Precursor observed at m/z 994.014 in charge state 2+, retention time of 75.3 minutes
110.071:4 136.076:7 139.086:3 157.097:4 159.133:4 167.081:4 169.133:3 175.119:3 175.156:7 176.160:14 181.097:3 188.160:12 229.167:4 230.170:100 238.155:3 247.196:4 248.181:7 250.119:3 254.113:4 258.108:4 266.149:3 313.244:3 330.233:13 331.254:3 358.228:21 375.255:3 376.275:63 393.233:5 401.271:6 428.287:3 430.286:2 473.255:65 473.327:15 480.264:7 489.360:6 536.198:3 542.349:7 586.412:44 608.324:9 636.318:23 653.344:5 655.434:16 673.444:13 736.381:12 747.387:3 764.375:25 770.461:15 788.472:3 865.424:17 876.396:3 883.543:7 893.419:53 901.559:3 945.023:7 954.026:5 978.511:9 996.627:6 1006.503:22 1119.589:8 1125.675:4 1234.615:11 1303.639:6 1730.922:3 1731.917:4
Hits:
1) (tmt)-QDYQEILDS(ph)PIK(tmt): 99%
Mods: a TMT 6/10/11-plex tag on the N-terminus, phosphorylation on S9 and a TMT 6/10/11-plex tag on K12
Explained intensity: 77%
Cleavages seen: 11 of 11
Source protein: Solute carrier family 35 member G2 (SLC35G2, Q8TBE7)
Protein's organism: Homo sapiens
Neutral mass: 1986.013 Da
Interpreted peaks: imm(Y) at 136.076, cleaved tag at 230.170, int. QE at 258.108, a1 at 330.233, b1 at 358.228, y1 at 376.275, b2 at 473.255, y2 at 489.360, int. DYQE at 536.198, y3 at 586.412, a3 at 608.324, b3 at 636.318, y4-H3PO4 at 655.434, y4-NH3 at 736.381, b4 at 764.375, y5-H3PO4 at 770.461, a5 at 865.424, b5-NH3 at 876.396, y6-H3PO4 at 883.543, b5 at 893.419, parent-H3PO4++ at 945.023, a6 at 978.511, y7-H3PO4 at 996.627, b6 at 1006.503, b7 at 1119.589, y8-H3PO4 at 1125.675, b8 at 1234.615, b9-H3PO4 at 1303.639

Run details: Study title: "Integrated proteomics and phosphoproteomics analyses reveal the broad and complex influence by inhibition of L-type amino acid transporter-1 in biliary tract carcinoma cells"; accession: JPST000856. Taxon: Homo sapiens. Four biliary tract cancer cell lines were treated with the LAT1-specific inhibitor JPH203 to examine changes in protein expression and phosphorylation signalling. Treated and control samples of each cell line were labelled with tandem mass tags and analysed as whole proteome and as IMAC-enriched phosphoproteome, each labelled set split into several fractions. Experimental condition: strain: KKU-100; material: biliary tract cancer cells; extract: IMAC phosphopeptide enrichment. The digest was prepared with trypsin. Instrument | Q Exactive.